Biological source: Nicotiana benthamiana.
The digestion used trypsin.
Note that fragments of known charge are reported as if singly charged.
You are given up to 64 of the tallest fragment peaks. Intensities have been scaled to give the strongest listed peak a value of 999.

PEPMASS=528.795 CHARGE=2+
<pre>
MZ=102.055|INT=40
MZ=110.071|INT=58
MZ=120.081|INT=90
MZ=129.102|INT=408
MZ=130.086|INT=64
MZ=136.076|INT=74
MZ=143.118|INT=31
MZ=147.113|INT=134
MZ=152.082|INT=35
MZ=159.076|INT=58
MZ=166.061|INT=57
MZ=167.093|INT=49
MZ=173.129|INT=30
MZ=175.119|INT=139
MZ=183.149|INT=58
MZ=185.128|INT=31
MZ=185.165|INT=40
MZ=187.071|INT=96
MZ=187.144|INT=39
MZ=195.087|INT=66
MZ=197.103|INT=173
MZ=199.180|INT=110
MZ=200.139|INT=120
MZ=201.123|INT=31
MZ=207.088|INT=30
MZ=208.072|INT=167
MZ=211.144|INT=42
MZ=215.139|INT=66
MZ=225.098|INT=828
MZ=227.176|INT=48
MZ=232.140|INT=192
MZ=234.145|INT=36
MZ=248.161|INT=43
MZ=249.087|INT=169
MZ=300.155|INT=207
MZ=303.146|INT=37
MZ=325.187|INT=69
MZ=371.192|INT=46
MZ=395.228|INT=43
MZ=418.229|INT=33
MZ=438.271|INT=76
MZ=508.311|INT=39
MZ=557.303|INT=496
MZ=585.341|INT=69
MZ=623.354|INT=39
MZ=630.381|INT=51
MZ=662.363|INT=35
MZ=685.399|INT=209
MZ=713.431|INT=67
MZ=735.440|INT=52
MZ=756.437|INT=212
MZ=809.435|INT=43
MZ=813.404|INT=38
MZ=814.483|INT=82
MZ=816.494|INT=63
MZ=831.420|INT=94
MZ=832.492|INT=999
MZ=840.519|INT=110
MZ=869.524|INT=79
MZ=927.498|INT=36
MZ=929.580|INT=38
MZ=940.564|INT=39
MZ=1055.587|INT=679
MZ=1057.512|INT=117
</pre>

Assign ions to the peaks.
147.113 y1 +K, 248.161 y2 +T, 395.228 y3 +F, 508.311 y4 +L, 735.440 y7 +GGL, 832.492 y8 +P, 225.098 b2 +SH, 662.363 b7, 809.435 b8 +F, 129.102 y1-H2O, 130.086 y1-NH3, 814.483 y8-H2O, 207.088 b2-H2O, 197.103 a2, 325.187 internal PGGL, 438.271 internal PGGLL, 585.341 internal PGGLLF, 110.071 H immonium, 120.081 F immonium

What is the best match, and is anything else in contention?
1. SHPGGLLFTK: near certain

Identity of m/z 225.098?
Ion: b2. m/z: 225.098. Corresponds to the first 2 residues (SH), charge 1+.